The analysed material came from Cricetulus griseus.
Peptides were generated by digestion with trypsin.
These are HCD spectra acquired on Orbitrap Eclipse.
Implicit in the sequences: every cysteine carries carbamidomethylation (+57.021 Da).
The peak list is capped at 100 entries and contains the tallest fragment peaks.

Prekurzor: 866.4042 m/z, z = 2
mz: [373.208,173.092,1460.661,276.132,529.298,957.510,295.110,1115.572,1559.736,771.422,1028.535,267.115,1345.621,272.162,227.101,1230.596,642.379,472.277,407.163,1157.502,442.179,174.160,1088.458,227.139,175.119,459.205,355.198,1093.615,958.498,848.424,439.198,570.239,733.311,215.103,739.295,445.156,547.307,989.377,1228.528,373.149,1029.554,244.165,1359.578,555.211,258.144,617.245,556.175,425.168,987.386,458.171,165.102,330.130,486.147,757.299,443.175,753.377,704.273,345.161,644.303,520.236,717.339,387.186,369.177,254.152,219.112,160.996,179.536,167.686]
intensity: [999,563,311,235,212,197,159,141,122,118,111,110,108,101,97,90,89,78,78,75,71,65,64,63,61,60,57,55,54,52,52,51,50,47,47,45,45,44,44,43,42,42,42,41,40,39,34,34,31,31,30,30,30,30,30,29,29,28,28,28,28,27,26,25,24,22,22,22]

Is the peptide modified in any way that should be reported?
Modifications to report: none.

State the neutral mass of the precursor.
Result 1730.794 Da; calc: (m/z − 1.00728) × 2.

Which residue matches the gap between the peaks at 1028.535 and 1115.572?
Observed difference: 87.037. Matching residue: serine (S). Residue mass: 87.032.

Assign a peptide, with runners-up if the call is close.
1. TAVDDDSAWELGVPEK [confident, 99%]

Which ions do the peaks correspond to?
173.09 b2; 215.10 internal-VD; 227.10 internal-PE; 244.17 a3; 254.15 b3-H2O; 258.14 y2-H2O; 272.16 b3; 330.13 internal-VDD; 355.20 y3-H2O; 369.18 b4-H2O; 373.21 y3; 387.19 b4; 445.16 internal-VDDD; 472.28 y4; 529.30 y5; 617.25 b6; 642.38 y6; 704.27 b7; 757.30 b8-H2O; 771.42 y7; 957.51 y8; 1028.54 y9; 1115.57 y10; 1230.60 y11; 1345.62 y12; 1460.66 y13; 1559.74 y14

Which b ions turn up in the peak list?
b2, b3, b4, b6 and b7.

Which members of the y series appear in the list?
y3, y4, y5, y6, y7, y8, y9, y10, y11, y12, y13 and y14.

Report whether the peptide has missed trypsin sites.
No missed cleavages.